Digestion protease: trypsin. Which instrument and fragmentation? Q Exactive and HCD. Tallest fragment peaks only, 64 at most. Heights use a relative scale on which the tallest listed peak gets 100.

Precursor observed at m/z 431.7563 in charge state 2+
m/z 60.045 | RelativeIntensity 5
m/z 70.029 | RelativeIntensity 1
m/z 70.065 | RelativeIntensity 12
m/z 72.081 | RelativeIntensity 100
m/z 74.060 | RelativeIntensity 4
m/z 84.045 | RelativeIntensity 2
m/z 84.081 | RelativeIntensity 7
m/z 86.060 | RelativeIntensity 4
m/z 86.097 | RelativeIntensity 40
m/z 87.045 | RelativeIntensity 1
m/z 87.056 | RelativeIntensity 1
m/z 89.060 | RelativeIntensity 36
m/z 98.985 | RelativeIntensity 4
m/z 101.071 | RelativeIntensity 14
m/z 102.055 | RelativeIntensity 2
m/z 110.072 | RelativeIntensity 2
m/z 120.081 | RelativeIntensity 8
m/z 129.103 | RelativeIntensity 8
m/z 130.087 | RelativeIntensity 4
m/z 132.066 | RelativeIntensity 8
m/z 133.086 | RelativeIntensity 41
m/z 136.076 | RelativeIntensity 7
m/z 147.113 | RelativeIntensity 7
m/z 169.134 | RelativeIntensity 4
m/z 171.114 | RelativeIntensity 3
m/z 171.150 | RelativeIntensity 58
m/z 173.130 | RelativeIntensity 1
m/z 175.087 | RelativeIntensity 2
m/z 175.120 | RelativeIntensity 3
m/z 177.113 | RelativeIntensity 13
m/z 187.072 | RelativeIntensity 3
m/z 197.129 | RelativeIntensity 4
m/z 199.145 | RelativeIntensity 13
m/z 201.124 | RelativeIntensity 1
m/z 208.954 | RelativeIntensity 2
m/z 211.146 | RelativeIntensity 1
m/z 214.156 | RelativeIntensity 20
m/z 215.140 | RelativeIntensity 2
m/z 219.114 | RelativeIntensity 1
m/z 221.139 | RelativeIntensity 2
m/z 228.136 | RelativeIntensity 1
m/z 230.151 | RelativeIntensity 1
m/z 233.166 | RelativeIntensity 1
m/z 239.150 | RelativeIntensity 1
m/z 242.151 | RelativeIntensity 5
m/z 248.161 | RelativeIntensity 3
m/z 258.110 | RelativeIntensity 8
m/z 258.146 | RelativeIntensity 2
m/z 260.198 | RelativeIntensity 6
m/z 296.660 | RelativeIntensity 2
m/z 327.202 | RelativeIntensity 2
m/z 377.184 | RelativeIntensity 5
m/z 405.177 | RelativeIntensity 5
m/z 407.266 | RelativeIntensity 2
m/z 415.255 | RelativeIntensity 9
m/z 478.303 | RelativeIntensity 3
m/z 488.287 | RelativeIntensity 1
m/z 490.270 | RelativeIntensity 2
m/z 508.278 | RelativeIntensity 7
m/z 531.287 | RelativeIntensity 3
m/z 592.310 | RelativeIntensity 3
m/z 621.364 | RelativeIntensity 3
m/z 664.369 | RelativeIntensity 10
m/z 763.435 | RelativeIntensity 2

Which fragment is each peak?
{"y1 +K": 147.113, "y2 +I": 260.198, "y3 +F": 407.266, "y4 +A": 478.303, "y6 +GE": 664.369, "y7 +V": 763.435, "b2 +VV": 199.145, "y1-H2O": 129.103, "y1-NH3": 130.087, "a2": 171.150, "int. GE": 187.072, "int. AF": 219.114, "int. GEA": 258.110, "int. GEAF": 405.177, "imm(V)": 72.081, "imm(E-H2O)": 84.045, "imm(K-NH3)": 84.081, "imm(L/I)": 86.097, "imm(E)": 102.055, "imm(F)": 120.081}

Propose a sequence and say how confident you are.
VVGEAFIK (confident)